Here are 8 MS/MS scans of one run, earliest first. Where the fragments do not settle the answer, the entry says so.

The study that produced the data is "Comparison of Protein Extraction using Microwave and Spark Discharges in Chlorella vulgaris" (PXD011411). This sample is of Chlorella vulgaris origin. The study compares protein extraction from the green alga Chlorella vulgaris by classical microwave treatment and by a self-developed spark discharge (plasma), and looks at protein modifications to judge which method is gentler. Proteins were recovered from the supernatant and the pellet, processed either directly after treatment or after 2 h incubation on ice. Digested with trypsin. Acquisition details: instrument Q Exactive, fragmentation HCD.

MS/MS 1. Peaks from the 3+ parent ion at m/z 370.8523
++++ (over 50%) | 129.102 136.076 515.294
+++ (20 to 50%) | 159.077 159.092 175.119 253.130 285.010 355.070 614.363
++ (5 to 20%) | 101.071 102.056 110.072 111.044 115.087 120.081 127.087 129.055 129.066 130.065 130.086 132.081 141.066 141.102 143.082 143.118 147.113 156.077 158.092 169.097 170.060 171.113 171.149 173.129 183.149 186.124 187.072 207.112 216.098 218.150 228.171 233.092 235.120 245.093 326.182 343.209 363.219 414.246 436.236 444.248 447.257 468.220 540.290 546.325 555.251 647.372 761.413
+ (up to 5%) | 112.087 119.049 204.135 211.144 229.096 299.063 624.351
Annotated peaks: 129.102 y1-H2O+ | 130.086 y1-NH3+ | 136.076 immonium Y | 147.113 y1+ | 159.077 a2+ | 187.072 b2+ | 447.257 y3+ | 546.325 y4+ | 647.372 y5+ | 761.413 y6+
Shortlist: {"DAYNTVKD[+57.0215]K": 0.40, "DAYNTVK[+57.0215]DK": 0.35, "none of these": 0.25}
The doubt is over which residue is modified.

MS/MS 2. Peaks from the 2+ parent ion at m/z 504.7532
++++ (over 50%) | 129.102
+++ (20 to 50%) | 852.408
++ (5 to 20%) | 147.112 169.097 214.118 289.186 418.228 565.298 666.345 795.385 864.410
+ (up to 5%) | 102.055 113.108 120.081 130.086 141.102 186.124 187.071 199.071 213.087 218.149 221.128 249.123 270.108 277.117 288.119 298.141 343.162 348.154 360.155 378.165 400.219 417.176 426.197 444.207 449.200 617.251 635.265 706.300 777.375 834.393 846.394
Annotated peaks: 102.055 immonium E | 120.081 immonium F | 129.102 a1+ | 130.086 y1-NH3+ | 147.112 y1+ | 186.124 a2+ | 187.071 internal-GE | 214.118 b2+ | 218.149 y2+ | 221.128 internal-TF-CO | 249.123 internal-TF | 270.108 internal-GET-H2O | 277.117 internal-FE | 288.119 internal-GET | 289.186 y3+ | 343.162 b3+ | 348.154 internal-FEA | 360.155 internal-ETF-H2O | 378.165 internal-ETF | 400.219 y4-H2O+ | 418.228 y4+ | 426.197 b4-H2O+ | 444.207 b4+ | 449.200 internal-TFEA | 565.298 y5+ | 666.345 y6+ | 777.375 y7-H2O+ | 795.385 y7+ | 834.393 y8-H2O+ | 852.408 y8+
Shortlist: {"[+57.0215]-VGETFEAAK": 0.85, "none of these": 0.15}

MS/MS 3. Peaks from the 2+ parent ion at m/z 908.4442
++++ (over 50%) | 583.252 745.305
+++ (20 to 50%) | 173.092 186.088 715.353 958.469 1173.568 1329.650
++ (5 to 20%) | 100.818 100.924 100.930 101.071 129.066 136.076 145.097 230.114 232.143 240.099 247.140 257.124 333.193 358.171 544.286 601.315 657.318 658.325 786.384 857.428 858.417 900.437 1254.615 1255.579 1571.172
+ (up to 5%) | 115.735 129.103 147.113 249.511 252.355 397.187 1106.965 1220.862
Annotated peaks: 101.071 immonium Q | 129.066 internal-AG | 129.103 y1-H2O+ | 145.097 a2+ | 147.113 y1+ | 173.092 b2+ | 186.088 internal-GQ | 230.114 b3+ | 257.124 internal-QQ | 333.193 y2+ | 358.171 b4+ | 544.286 y4+ | 601.315 y5+ | 658.325 y6+ | 715.353 y7+ | 786.384 y8+ | 857.428 b9+ | 958.469 b10+ | 1173.568 y12+ | 1254.615 y13-H2O+ | 1329.650 y14+
Shortlist: {"TAGQQGVSQTAAGGGPNWK as its M+1 isotope": 0.99}

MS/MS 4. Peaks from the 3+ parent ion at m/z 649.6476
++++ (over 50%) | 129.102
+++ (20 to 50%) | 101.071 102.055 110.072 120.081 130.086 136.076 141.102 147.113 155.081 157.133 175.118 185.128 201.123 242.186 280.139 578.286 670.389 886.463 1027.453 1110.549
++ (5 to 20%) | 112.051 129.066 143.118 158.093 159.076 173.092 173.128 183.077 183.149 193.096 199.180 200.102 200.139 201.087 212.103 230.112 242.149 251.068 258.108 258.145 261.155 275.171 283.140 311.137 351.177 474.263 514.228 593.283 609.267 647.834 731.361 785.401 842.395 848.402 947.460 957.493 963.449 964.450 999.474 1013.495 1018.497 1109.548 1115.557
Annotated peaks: 101.071 immonium Q | 102.055 immonium E | 129.102 y1-H2O+ | 130.086 y1-NH3+ | 147.113 y1+ | 199.180 a2+ | 258.145 y2-NH3+ | 275.171 y2+ | 474.263 y4+ | 731.361 y6+ | 842.395 y7-NH3+
Shortlist: {"ILQNM[+15.9949]AEAEAQEQAQQK as its M+1 isotope": 0.80, "none of these": 0.20}

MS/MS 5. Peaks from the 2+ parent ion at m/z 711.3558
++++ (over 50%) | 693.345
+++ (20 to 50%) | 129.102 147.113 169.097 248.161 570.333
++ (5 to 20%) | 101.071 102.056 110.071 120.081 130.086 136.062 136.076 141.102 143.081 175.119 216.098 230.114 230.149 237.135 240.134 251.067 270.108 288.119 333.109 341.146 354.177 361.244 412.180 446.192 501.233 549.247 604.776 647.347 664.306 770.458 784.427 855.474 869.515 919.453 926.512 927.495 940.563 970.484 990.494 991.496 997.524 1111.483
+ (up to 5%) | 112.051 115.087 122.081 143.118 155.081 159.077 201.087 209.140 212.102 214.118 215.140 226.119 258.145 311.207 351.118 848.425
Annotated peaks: 101.071 immonium Q | 102.056 a1+ | 175.119 y1+ | 270.108 b3-H2O+ | 288.119 b3+ | 341.146 b4-H2O+ | 412.180 b5-H2O+ | 501.233 b6+ | 664.306 y5+ | 784.427 y7-CH4SO+ | 848.425 y7+ | 855.474 b10+ | 919.453 y8+ | 990.494 y9+ | 991.496 y9+ M+1
Shortlist: {"ESAAAAAALVM[+15.9949]QDR as its M+2 isotope": 0.90}

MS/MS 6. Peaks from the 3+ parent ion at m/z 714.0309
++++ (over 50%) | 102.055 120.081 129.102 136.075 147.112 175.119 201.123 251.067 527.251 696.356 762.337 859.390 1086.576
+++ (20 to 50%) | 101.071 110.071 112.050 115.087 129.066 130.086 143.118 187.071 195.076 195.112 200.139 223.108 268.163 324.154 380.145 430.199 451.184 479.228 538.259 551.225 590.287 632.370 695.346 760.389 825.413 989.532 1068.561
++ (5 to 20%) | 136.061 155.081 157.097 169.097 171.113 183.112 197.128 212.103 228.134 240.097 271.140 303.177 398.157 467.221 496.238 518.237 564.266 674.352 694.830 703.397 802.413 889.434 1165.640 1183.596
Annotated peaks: 102.055 a1+ | 136.075 immonium Y | 175.119 y1+ | 324.154 internal-PEP | 380.145 b3+ | 430.199 b7++ | 518.237 b4-H2O+ | 527.251 b9++ | 632.370 y6+ | 762.337 b6+ | 802.413 y17++ | 859.390 b7+ | 989.532 y11+ | 1086.576 y12+
Shortlist: {"EYSRPEPPPPTGGAAGSLVTR as its M+1 isotope": 0.90}

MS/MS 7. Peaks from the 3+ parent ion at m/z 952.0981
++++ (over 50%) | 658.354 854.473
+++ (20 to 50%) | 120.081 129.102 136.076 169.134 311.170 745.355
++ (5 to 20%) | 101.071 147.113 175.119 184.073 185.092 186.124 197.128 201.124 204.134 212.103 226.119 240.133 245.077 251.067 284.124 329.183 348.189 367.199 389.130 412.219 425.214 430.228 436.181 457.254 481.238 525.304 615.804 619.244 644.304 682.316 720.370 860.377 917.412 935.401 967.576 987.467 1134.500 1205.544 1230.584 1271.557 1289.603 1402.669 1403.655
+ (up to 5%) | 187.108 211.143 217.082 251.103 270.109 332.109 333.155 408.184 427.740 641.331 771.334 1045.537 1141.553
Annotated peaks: 120.081 immonium F | 129.102 y1-H2O+ | 136.076 immonium Y | 147.113 y1+ | 186.124 y2-H2O+ | 187.108 y2-NH3+ | 204.134 y2+ | 251.103 b2+ | 284.124 internal-GPE | 333.155 internal-NAF | 367.199 y3+ | 408.184 a4+ | 436.181 b4+ | 481.238 y4+ | 644.304 y5+ | 682.316 b6+ | 745.355 y6+ | 987.467 y8+ | 1134.500 y9+ | 1141.553 y10-CH4SO+ | 1205.544 y10+ | 1402.669 y12-CH4SO+
Shortlist: {"YSNAFVGYGPETTNFAM[+15.9949]ELTYNYGK as its M+1 isotope": 0.98}

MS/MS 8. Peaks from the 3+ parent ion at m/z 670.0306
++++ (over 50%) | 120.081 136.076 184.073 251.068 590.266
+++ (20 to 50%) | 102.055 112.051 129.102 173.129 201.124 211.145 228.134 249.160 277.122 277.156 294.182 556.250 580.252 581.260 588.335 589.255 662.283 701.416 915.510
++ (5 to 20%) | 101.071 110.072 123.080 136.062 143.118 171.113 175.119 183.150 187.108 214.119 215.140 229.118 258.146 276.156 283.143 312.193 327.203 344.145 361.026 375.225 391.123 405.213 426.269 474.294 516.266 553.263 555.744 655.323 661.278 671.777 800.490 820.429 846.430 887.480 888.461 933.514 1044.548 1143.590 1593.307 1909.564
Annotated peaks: 102.055 immonium E | 120.081 immonium F | 129.102 y1-H2O+ | 136.076 immonium Y | 249.160 a2+ | 258.146 y2-H2O+ | 276.156 y2+ | 277.156 b2+ | 294.182 internal-PLT-H2O | 312.193 internal-PLT | 327.203 internal-VLN | 344.145 internal-VED | 375.225 y3+ | 426.269 internal-VLNV | 474.294 y4+ | 553.263 b4+ | 588.335 y5+ | 701.416 y6+ | 800.490 y7+ | 846.430 b7-H2O+ | 915.510 y8+ | 1044.548 y9+
Shortlist: {"LYFEPLTVEDVLNVVEK as its M+1 isotope": 0.99}